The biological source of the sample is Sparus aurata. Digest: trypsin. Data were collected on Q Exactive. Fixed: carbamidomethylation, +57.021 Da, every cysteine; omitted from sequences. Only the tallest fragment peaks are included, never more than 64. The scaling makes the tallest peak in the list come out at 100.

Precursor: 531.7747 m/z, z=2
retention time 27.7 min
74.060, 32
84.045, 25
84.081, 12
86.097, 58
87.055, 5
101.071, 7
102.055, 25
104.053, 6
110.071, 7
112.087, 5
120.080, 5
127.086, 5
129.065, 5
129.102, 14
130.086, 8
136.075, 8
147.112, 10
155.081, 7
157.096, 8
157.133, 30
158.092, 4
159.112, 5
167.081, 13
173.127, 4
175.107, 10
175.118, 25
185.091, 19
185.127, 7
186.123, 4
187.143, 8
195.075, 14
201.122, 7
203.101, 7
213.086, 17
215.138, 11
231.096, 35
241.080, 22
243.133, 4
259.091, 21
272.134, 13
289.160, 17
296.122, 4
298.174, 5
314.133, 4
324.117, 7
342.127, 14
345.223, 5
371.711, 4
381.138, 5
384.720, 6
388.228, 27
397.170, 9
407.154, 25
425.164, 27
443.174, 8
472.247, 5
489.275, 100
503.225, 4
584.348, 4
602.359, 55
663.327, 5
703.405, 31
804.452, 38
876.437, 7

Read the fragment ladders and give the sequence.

The precursor at m/z 531.7747, charge 2+, has a neutral mass of 1061.535 Da.

Stepping through the y ions from the C-terminus, beginning from water plus a proton (19.018):
y1 175.118: +156.100 = R
y2 289.160: +114.042 = N
y3 388.228: +99.068 = V
y4 489.275: +101.047 = T
y5 602.359: +113.084 = L/I
y6 703.405: +101.046 = T
y7 804.452: +101.047 = T
MH+ minus the last y ion: 258.09 = perhaps E + E

These steps get as far as [258.09]TTLTVNR, leaving the gaps open. Leu and Ile weigh the same, so both are written L.

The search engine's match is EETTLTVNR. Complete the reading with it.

Gap 258.09 -> EE (258.085)
Total: 1061.535 Da calculated, 1061.535 Da from the precursor.

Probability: 99%
Fragment ions:
  74.06 imm(T)
  84.05 imm(E-H2O)
  86.10 imm(L/I)
  87.06 imm(N)
  102.06 a1+
  112.09 imm(R-NH3)
  158.09 y1-NH3+
  173.13 TV-CO internal
  175.11 TT-CO internal
  175.12 y1+
  185.09 TT-H2O internal
  187.14 TL-CO internal
  201.12 TV internal
  203.10 TT internal
  215.14 TL internal
  231.10 a2+
  241.08 b2-H2O+
  259.09 b2+
  272.13 y2-NH3+
  289.16 y2+
  342.13 b3-H2O+
  388.23 y3+
  443.17 b4-H2O+
  472.25 y4-NH3+
  489.28 y4+
  584.35 y5-H2O+
  602.36 y5+
  703.41 y6+
  804.45 y7+